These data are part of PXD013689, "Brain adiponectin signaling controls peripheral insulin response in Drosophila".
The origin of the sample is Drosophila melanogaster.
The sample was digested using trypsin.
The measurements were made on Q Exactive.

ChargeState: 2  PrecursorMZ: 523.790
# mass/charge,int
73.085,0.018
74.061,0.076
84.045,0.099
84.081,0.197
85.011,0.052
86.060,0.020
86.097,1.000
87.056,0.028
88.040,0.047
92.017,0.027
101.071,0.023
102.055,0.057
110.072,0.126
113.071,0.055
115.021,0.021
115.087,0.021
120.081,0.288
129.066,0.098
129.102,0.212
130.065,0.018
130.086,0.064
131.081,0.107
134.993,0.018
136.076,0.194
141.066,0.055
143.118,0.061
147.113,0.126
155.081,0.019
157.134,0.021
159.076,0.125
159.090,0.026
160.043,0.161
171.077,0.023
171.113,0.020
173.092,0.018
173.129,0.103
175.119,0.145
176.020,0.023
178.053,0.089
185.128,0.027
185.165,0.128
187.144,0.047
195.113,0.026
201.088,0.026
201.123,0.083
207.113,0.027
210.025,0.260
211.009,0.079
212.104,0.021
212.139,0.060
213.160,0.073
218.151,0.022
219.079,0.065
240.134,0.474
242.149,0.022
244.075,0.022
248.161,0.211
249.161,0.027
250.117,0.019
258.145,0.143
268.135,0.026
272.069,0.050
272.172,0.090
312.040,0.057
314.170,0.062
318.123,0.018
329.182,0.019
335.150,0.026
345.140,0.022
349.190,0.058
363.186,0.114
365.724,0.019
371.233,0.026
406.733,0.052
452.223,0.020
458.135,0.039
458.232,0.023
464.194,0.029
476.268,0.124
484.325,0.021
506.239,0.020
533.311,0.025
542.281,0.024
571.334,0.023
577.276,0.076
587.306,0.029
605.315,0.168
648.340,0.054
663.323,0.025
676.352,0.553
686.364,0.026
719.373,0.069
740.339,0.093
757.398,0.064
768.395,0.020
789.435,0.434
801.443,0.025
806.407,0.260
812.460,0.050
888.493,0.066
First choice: GTVLAELDTK
Probability correct: 99%
Other possibilities: -
Modifications: none | Formula: C45H79N11O17 | Protein match: Secretory 22, isoform B (Sec22, M9PGI6) | Position in protein: 160-169 | Protein's organism: Drosophila melanogaster | Precursor neutral mass: 1045.565 Da | Residues the ladder does not order: G1-T2
Peak assignments: 147.113: y1, 248.161: y2, 363.186: y3, 476.268: y4, 605.315: y5, 676.352: y6, 789.435: y7, 888.493: y8, 159.076: b2, 258.145: b3, 371.233: b4, 129.102: y1-H2O, 130.086: y1-NH3, 587.306: y5-H2O, 141.066: b2-H2O, 240.134: b3-H2O, 131.081: a2, 157.134: int. LA-CO, 173.092: int. AE-CO, 173.129: int. TV-CO, 185.128: int. LA, 185.165: int. VL-CO, 201.088: int. AE, 201.123: int. TV, 213.160: int. VL, 314.170: int. LAE, 74.061: imm T, 84.045: imm E-H2O, 84.081: imm K-NH3, 86.097: imm L/I, 88.040: imm D, 102.055: imm E